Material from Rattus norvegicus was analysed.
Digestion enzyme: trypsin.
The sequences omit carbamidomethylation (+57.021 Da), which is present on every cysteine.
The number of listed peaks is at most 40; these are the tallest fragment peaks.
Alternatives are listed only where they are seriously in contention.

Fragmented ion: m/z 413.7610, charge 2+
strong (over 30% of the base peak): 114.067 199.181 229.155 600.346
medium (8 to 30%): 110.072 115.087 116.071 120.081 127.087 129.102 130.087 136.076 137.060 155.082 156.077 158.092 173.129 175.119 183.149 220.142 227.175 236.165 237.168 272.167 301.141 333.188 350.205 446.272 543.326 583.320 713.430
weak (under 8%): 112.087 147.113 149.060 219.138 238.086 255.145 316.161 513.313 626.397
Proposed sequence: IIGPLTGR
ID confidence: 99%
Other contenders: -
Chemical formula: C37H67N11O10; Theoretical neutral mass: 825.5072 Da; Error: +0.3 ppm; Intensity explained: 47%; Backbone bonds with an ion: 6 of 7; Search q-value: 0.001; Taxon: Rattus norvegicus; Specificity: one end was not made by the enzyme; Residues whose order the peaks leave open: T6-G7
Fragment assignments: 112.087 is immonium R-NH3 | 127.087 is int(GP-CO) | 155.082 is int(GP) | 158.092 is y1-NH3 | 175.119 is y1 | 199.181 is a2 | 227.175 is b2 | 272.167 is y5++ | 316.161 is y3-NH3 | 333.188 is y3 | 446.272 is y4 | 543.326 is y5 | 583.320 is y6-NH3 | 600.346 is y6 | 713.430 is y7